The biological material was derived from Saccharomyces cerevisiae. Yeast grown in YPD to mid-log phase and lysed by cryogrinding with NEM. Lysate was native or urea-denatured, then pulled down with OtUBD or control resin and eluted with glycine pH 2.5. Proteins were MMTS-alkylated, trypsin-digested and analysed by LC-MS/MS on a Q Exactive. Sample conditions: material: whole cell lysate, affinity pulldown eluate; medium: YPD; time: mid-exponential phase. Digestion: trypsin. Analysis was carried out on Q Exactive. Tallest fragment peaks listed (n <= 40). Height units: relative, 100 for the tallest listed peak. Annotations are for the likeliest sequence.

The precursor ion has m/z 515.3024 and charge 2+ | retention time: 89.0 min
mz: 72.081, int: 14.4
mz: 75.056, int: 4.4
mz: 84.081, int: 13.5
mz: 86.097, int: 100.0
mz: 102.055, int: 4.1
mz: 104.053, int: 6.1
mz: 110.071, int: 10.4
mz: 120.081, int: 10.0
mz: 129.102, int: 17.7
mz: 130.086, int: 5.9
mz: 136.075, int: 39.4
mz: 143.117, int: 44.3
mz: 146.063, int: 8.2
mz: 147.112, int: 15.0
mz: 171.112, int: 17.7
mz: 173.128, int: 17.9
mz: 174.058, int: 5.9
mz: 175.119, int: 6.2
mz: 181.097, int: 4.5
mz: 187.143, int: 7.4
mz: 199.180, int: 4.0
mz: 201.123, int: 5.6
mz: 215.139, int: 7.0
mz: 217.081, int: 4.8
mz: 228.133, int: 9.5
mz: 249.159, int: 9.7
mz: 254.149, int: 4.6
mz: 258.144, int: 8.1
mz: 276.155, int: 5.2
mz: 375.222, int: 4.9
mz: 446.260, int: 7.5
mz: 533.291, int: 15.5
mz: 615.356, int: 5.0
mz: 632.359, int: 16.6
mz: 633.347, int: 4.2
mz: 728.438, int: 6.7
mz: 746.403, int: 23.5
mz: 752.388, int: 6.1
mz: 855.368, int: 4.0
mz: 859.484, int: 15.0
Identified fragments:
y1 147.112
y2 276.155
y3 375.222
y4 446.260
y5 533.291
y6 632.359
y7 746.403
y8 859.484
b2 171.112
y1-H2O 129.102
y1-NH3 130.086
y2-H2O 258.144
a2 143.117
int. LN 228.133
V immonium 72.081
K-NH3 immonium 84.081
L/I immonium 86.097
E immonium 102.055
Match: GILNVSAVEK (confidence 99%)
Modified residues: none | Error: +3.5 ppm | Backbone bonds with an ion: 8 of 9 | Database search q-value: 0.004 | Residues whose order the peaks leave open: G1-I2